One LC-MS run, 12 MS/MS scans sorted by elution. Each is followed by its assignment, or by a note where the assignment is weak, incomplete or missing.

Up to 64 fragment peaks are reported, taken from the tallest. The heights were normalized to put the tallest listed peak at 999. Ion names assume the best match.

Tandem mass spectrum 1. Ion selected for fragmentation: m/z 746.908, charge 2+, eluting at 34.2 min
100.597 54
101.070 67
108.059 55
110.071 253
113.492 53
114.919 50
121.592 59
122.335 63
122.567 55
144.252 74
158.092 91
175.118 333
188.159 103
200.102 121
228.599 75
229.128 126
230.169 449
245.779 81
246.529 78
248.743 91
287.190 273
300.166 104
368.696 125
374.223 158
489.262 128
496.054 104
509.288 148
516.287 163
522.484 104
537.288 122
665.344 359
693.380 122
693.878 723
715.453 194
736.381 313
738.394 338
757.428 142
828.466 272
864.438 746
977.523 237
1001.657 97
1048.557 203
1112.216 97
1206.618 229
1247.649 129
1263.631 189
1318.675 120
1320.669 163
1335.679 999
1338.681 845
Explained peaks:
175.118	y1
516.287	y5
757.428	y7
828.466	y8
1206.618	y11
287.190	b1
374.223	b2
537.288	b3
665.344	b4
736.381	b5
864.438	b6
977.523	b7
1048.557	b8
1247.649	b10
158.092	y1-NH3
229.128	y2-NH3
300.166	y3-NH3
509.288	a3
738.394	p-NH3 2+
200.102	internal-QA
101.070	Q immonium
230.169	cleaved tag
Top candidate: (+229.16)-GSYQAQIAQAAR
Confidence in the match: 0.99
Mods: a TMT 6/10/11-plex tag on the N-terminus
Backbone bonds with an ion: 10 of 11
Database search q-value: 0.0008
From protein: Acetyl-coenzyme A synthetase (ACSS1, A0ABI7VY41)
Residues: 119-130
Measured neutral mass: 1491.801 Da

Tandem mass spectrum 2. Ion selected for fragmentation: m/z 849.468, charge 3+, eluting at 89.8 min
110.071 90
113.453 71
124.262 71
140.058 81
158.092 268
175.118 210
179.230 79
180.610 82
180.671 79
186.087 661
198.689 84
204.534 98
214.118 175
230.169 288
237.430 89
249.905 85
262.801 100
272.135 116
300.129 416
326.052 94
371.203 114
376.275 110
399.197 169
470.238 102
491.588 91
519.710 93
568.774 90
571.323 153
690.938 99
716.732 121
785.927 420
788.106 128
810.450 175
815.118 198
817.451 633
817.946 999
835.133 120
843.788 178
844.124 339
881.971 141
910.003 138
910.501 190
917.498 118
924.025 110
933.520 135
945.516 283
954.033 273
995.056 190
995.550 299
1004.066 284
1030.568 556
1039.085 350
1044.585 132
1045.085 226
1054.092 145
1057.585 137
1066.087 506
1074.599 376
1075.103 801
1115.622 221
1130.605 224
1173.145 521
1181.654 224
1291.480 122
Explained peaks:
175.118	y1
571.323	y10 2+
954.033	y17 2+
1039.085	y19 2+
1074.599	y20 2+
186.087	b2
300.129	b3
399.197	b4
470.238	b5
1066.087	b21 2+
810.450	y14-NH3 2+
910.003	y16-NH3 2+
945.516	y17-NH3 2+
995.056	y18-NH3 2+
1030.568	y19-NH3 2+
1115.622	y21-NH3 2+
158.092	a2
272.135	a3
371.203	a4
843.788	p-NH3 3+
844.124	p-NH3 3+ 13C
910.501	y16-NH3 2+ 13C
995.550	y18-NH3 2+ 13C
1075.103	y20 2+ 13C
Top candidate: NANVAAVAAQPLRERAEALGQQLR
Confidence in the match: 0.90
Mods: none
Backbone bonds with an ion: 8 of 23
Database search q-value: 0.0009
From protein: Apolipoprotein E (NOP53, A0ABI7Y5R7)
Residues: 423-446
Measured neutral mass: 2545.382 Da

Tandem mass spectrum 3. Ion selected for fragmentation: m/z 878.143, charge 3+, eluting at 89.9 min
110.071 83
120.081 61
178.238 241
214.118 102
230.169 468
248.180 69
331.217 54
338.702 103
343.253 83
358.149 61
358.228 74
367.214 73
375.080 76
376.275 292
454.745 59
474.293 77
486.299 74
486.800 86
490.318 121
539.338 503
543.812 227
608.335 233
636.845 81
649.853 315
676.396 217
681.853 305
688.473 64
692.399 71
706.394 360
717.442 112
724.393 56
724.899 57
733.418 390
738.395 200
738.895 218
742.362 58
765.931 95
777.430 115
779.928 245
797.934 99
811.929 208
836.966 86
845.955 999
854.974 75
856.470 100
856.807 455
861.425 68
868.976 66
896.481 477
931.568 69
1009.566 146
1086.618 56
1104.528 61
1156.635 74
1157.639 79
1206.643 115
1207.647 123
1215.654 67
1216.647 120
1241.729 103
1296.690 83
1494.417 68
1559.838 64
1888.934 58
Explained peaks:
376.275	y1
539.338	y2
676.396	y3
338.702	y3 2+
733.418	y4
367.214	y4 2+
896.481	y5
1009.566	y6
1156.635	y7
331.217	b1
688.473	b2
486.299	b5 2+
1086.618	b6
543.812	b6 2+
1215.654	b7
608.335	b7 2+
681.853	b8 2+
738.395	b9 2+
811.929	b10 2+
856.470	p-CH4SO 3+
358.149	internal-YGH
110.071	H immonium
120.081	F immonium
230.169	cleaved tag
486.800	b5 2+ 13C
738.895	b9 2+ 13C
856.807	p-CH4SO 3+ 13C
1157.639	y7 13C
1216.647	b7 13C
Top candidate: (+229.16)-TK(+229.16)PADDEM(+15.99)LFIYGHYK(+229.16) at M+1
Confidence in the match: 0.99
Mods: a TMT 6/10/11-plex tag on the N-terminus, a TMT 6/10/11-plex tag on K2, oxidation on M8 and a TMT 6/10/11-plex tag on K16
Backbone bonds with an ion: 13 of 15
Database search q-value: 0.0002
From protein: Acyl-CoA-binding protein (REEP5, A0ABI7WN12)
Residues: 108-123
Measured neutral mass: 2631.407 Da (M+1 peak)

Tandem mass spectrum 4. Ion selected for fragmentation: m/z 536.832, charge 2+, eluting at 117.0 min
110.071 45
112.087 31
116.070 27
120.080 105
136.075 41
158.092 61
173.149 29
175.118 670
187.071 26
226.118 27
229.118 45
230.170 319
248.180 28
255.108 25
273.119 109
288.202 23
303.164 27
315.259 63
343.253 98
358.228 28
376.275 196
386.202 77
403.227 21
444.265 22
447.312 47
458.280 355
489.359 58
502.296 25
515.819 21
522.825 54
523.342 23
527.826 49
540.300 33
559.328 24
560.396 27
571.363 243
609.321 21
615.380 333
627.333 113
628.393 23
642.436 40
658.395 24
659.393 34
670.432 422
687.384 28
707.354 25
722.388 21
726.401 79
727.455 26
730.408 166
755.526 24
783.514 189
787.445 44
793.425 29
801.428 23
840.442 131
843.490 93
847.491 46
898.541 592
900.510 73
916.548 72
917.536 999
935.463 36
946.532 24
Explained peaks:
175.118	y1
403.227	y3
502.296	y4
615.380	y5
730.408	y6
343.253	b1
458.280	b2
571.363	b3
670.432	b4
783.514	b5
898.541	b6
158.092	y1-NH3
273.119	y2-NH3
386.202	y3-NH3
315.259	a1
642.436	a4
755.526	a5
527.826	p-H2O 2+
229.118	internal-DL
112.087	R-NH3 immonium
230.170	cleaved tag
Top candidate: (+229.16)-IDLVLDR
Confidence in the match: 0.99
Mods: a TMT 6/10/11-plex tag on the N-terminus
Backbone bonds with an ion: 6 of 6
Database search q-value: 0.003
Measured neutral mass: 1071.649 Da

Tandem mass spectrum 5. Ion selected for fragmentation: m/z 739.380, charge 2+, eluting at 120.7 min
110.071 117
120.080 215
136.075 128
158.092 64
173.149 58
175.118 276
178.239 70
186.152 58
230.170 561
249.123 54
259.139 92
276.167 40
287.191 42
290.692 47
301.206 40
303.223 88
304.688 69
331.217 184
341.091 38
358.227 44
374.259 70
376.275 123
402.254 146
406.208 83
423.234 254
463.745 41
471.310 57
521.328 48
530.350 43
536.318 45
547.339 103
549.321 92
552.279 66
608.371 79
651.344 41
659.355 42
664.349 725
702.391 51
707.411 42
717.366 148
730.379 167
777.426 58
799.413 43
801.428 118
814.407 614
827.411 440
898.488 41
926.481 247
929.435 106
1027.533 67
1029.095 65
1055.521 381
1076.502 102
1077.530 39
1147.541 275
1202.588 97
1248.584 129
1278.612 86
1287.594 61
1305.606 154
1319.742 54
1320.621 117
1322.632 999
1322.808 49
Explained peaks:
175.118	y1
276.167	y2
423.234	y3
552.279	y4
651.344	y5
814.407	y6
929.435	y7
1076.502	y8
1147.541	y9
331.217	b1
402.254	b2
549.321	b3
664.349	b4
827.411	b5
926.481	b6
1055.521	b7
1202.588	b8
158.092	y1-NH3
259.139	y2-NH3
406.208	y3-NH3
303.223	a1
374.259	a2
521.328	a3
799.413	a5
898.488	a6
1027.533	a7
730.379	p-H2O 2+
249.123	internal-FT
120.080	F immonium
136.075	Y immonium
230.170	cleaved tag
Top candidate: (+229.16)-TAFDYVEFTR
Confidence in the match: 0.99
Mods: a TMT 6/10/11-plex tag on the N-terminus
Backbone bonds with an ion: 9 of 9
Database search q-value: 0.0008
From protein: Spectrin alpha, non-erythrocytic 1 (SPTAN1, A0ABI8AFI9)
Residues: 2484-2493
Measured neutral mass: 1476.745 Da

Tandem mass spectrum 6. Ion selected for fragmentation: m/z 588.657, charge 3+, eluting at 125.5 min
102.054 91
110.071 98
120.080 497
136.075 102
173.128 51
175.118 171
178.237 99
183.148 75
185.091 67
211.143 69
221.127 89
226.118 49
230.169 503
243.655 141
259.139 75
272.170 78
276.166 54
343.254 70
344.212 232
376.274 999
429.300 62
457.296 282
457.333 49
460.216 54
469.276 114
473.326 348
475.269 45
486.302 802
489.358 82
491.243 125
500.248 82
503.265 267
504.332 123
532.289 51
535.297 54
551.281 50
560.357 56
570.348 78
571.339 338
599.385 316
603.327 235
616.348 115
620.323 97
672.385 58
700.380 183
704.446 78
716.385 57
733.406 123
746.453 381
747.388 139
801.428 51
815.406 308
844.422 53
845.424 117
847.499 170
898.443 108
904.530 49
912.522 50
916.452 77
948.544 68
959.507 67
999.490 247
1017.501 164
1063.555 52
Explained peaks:
175.118	y1
276.166	y2
486.302	y4
243.655	y4 2+
599.385	y5
746.453	y6
847.499	y7
948.544	y8
532.289	y9 2+
344.212	b1
457.296	b2
571.339	b3
700.380	b4
815.406	b5
916.452	b6
1017.501	b7
259.139	y2-NH3
469.276	y4-NH3
898.443	b6-H2O
999.490	b7-H2O
429.300	a2
672.385	a4
183.148	internal-LP-CO
211.143	internal-LP
102.054	E immonium
120.080	F immonium
230.169	cleaved tag
Top candidate: (+229.16)-NLNEDTTFLPLTR at M+1
Confidence in the match: 0.99
Mods: a TMT 6/10/11-plex tag on the N-terminus
Backbone bonds with an ion: 11 of 12
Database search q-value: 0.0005
From protein: Thimet oligopeptidase (THOP1, A0ABI7YAK7)
Residues: 180-192
Measured neutral mass: 1762.949 Da (M+1 peak)

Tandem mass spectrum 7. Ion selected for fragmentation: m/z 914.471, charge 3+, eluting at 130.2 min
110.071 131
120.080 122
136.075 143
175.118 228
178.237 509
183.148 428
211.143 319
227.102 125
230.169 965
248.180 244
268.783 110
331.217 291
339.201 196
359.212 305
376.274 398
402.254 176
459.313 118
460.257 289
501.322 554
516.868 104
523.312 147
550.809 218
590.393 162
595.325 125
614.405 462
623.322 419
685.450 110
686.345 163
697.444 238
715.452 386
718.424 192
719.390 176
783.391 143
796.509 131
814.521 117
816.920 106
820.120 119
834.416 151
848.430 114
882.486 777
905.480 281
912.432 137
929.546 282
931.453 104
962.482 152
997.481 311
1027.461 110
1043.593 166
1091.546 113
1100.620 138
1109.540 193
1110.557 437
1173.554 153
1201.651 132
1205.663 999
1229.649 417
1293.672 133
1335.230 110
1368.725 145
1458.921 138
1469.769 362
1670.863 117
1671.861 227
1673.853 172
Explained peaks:
376.274	y1
523.312	y2
783.391	y4
912.432	y5
1173.554	y7
331.217	b1
402.254	b2
501.322	b3
614.405	b4
715.452	b5
814.521	b6
929.546	b7
1043.593	b8
1100.620	b9
1229.649	b10
459.313	y2-CH4SO
719.390	y4-CH4SO
848.430	y5-CH4SO
962.482	y6-CH4SO
1109.540	y7-CH4SO
697.444	b5-H2O
796.509	b6-H2O
1201.651	a10
339.201	internal-PIQ
120.080	F immonium
230.169	cleaved tag
1110.557	y7-CH4SO 13C
Top candidate: (+229.16)-TAVITVDNGEPIQFNEEMM(+15.99)K(+229.16) at M+1
Confidence in the match: 0.95
Mods: a TMT 6/10/11-plex tag on the N-terminus, oxidation on M19 and a TMT 6/10/11-plex tag on K20
Backbone bonds with an ion: 15 of 19
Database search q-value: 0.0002
From protein: Aminotransferase class I/classII large domain-containing protein (AADAT, A0ABI7WUK7)
Residues: 50-69
Measured neutral mass: 2740.391 Da (M+1 peak)

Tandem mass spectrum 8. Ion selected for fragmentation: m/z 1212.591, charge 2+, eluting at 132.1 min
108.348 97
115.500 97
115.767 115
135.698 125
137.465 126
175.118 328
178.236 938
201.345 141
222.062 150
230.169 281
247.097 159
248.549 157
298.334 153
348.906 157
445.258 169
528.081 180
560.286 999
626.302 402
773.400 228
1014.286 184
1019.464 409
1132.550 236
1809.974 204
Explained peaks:
175.118	y1
445.258	b3
560.286	b4
773.400	b6
1019.464	b8
1132.550	b9
230.169	cleaved tag
Top candidate: (+229.16)-SGADVNMDIGVSGFGPESAIDR at M+1
Confidence in the match: 0.90
Mods: a TMT 6/10/11-plex tag on the N-terminus
Backbone bonds with an ion: 6 of 21
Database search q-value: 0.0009
From protein: EGF-like domain-containing protein (LRP2, A0ABI8A380)
Residues: 4478-4499
Measured neutral mass: 2423.167 Da (M+1 peak)

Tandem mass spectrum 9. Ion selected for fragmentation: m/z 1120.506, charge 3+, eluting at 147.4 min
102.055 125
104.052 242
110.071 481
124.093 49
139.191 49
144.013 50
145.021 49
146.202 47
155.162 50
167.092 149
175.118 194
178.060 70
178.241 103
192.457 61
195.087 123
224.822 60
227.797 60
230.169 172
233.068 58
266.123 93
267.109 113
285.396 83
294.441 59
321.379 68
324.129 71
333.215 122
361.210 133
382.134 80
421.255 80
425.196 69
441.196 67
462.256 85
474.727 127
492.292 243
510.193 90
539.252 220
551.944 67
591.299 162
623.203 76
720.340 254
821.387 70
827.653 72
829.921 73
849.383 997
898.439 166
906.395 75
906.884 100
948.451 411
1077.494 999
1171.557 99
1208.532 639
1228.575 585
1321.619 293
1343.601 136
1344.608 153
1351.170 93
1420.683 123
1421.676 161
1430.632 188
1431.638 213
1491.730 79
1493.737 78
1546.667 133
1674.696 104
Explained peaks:
175.118	y1
421.255	y3
492.292	y4
898.439	y7
1171.557	y9
1228.575	y10
1343.601	y11
1430.632	y12
1674.696	y14
361.210	b1
462.256	b2
591.299	b3
720.340	b4
849.383	b5
948.451	b6
1077.494	b7
1208.532	b8
1321.619	b9
1420.683	b10
1491.730	b11
333.215	a1
821.387	a5
167.092	internal-GH-CO
195.087	internal-GH
266.123	internal-AGH
267.109	internal-HE
324.129	internal-GHE
382.134	internal-HED
102.055	E immonium
104.052	M immonium
110.071	H immonium
230.169	cleaved tag
1344.608	y11 13C
1421.676	b10 13C
1431.638	y12 13C
Top candidate: (+229.16)-MTEEEVEMLVAGHEDSN(+0.98)GC(+57.02)INYEAFVR
Confidence in the match: 0.90
Mods: a TMT 6/10/11-plex tag on the N-terminus, deamidation on N17 and carbamidomethylation on C19
Backbone bonds with an ion: 20 of 26
From protein: Myosin light polypeptide 6 (MYL6B, A0ABI7ZUQ2)
Residues: 204-230
Measured neutral mass: 3358.496 Da

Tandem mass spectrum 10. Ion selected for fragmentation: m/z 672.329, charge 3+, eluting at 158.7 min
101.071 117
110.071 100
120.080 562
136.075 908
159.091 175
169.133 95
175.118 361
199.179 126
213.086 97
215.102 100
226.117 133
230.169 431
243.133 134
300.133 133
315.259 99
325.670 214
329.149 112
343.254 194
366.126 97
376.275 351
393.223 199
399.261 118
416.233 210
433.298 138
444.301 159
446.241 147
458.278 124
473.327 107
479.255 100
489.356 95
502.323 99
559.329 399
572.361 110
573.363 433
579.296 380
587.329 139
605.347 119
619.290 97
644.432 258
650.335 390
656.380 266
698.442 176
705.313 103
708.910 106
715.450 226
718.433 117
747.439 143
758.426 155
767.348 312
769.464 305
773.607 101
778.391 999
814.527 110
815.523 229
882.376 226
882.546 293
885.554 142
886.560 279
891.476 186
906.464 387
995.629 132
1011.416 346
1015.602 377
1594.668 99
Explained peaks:
175.118	y1
393.223	y3
767.348	y6
882.376	y7
1011.416	y8
619.290	y10 2+
416.233	b2
579.296	b3
650.335	b4
778.391	b5
891.476	b6
101.071	Q immonium
120.080	F immonium
136.075	Y immonium
230.169	cleaved tag
Top candidate: (+229.16)-ADYAQLLEDMQN(+0.98)AFR
Confidence in the match: 0.90
Not ruled out: (+229.16)-ADYAQLLEDMQ(+0.98)NAFR [0.10]
Positional isomers that this scan does not fully resolve.
Mods: a TMT 6/10/11-plex tag on the N-terminus and deamidation on N12
Backbone bonds with an ion: 10 of 14
From protein: V-type proton ATPase catalytic subunit A (ATP6V1A, A0ABI7XGE4)
Residues: 600-614
Measured neutral mass: 2013.965 Da

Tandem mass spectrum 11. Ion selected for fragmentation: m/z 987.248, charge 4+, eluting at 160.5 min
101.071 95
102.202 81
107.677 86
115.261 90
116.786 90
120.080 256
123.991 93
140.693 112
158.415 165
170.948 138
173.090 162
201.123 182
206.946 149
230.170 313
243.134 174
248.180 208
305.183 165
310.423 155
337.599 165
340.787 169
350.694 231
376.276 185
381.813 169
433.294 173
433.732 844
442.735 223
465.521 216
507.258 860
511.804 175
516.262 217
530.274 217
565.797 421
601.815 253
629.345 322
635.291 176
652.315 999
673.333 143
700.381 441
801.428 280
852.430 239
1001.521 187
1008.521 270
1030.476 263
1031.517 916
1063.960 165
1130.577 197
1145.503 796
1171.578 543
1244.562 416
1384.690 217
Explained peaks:
652.315	y6
852.430	y8
1008.521	y10
1171.578	y11
1384.690	y13
530.274	b3
629.345	b4
700.381	b5
801.428	b6
1031.517	b8
1130.577	b9
635.291	y6-NH3
101.071	Q immonium
120.080	F immonium
230.170	cleaved tag
Top candidate: (+229.16)-GENVATTEVAEALESLDFVQEVNVYGVTVPGHEGR at M+1
Confidence in the match: 0.90
Mods: a TMT 6/10/11-plex tag on the N-terminus
Backbone bonds with an ion: 11 of 34
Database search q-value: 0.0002
From protein: long-chain-fatty-acid--CoA ligase (SLC27A3, A0ABI7WR26)
Residues: 522-556
Measured neutral mass: 3944.963 Da (M+1 peak)

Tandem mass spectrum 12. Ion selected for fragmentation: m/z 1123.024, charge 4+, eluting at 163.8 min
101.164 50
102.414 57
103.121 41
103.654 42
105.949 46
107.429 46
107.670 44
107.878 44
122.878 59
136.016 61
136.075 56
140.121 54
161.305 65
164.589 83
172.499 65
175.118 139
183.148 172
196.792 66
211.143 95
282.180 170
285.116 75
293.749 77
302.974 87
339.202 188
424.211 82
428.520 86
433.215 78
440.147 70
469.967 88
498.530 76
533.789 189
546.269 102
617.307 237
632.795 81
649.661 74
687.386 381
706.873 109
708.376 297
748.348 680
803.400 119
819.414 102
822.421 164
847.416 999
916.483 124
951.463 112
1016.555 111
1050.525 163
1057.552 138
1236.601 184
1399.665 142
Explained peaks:
175.118	y1
708.376	y6
822.421	y7
951.463	y8
1050.525	y9
1236.601	y10
1399.665	y11
546.269	b3
617.307	b4
748.348	b5
847.416	b6
1057.552	b8
819.414	a6
183.148	internal-PI-CO
211.143	internal-PI
282.180	internal-PIA
339.202	internal-PIAG
136.075	Y immonium
Top candidate: (+229.16)-SNDAMVPIAGIMN(+0.98)GYDVEFDDSEQFIYWVENPGEIHR at M+1
Confidence in the match: 0.70
Not ruled out: (+229.16)-SNDAMVPIAGIMNGYDVEFDDSEQFIYWVENPGEIHR at M+2 [0.20]
A deamidated peptide is hard to tell from a heavier isotope of the unmodified one.
From protein: EGF-like domain-containing protein (LRP2, A0ABI8A380)
Residues: 1770-1806
Measured neutral mass: 4488.067 Da (M+1 peak)

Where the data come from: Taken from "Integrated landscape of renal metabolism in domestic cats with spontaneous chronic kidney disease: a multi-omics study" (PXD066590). Source species: Felis catus. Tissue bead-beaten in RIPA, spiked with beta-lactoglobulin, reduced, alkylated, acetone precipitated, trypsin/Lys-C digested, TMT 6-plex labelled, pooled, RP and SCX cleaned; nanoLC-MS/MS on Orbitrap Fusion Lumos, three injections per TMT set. Conditions of this sample: material: kidney cortex. Digestion was done with trypsin. Run on Orbitrap Fusion Lumos.